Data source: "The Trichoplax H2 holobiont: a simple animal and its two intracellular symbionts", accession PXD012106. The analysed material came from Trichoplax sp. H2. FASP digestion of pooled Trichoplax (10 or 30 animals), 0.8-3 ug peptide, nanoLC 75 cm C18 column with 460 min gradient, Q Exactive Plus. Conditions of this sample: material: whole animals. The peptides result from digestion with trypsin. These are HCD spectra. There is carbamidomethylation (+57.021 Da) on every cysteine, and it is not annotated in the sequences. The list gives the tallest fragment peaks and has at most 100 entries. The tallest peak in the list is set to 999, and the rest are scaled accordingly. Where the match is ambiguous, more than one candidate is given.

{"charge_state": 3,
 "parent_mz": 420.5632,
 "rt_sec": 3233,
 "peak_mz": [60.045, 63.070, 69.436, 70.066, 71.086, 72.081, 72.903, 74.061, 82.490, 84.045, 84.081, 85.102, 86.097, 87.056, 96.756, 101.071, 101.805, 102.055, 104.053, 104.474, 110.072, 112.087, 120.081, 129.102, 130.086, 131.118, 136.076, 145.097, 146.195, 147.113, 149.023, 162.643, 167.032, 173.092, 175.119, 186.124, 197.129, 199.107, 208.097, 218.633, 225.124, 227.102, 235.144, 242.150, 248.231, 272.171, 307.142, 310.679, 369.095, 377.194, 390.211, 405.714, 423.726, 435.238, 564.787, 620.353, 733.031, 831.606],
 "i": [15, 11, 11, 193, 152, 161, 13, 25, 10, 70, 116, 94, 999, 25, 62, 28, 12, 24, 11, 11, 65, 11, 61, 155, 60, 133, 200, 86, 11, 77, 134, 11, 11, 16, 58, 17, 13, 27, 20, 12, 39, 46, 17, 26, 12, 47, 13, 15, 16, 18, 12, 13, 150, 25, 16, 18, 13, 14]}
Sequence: LQTAPEGKYPR
Certainty: high
Modified residues: none | Formula: C56H90N16O17 | Theoretical neutral mass: 1258.6670 Da | Intensity explained: 60% | From protein: Mitochondrial carnitine/acylcarnitine carrier protein (TRIADDRAFT_25969, B3RXX6) | Observed mass: 1258.668 Da | Order taken from the database: L1-Q2, T3-A4, P5-E6, G7-K8
Assigned peaks:
  86.097 imm L/I
  136.076 imm Y
  70.066 imm P
  423.726 y7^2+
  84.081 imm K-NH3
  145.097 internal-TA-CO
  84.045 imm E-H2O
  175.119 y1
  272.171 y2
  227.102 internal-PE
  225.124 b2-NH3
  101.071 imm Q
  199.107 internal-PE-CO
  242.150 b2
  435.238 y3
  74.061 imm T
  102.055 imm E
  620.353 y5
  186.124 internal-GK
  564.787 y10-H2O^2+
  173.092 internal-TA
  310.679 y5^2+
  112.087 imm R-NH3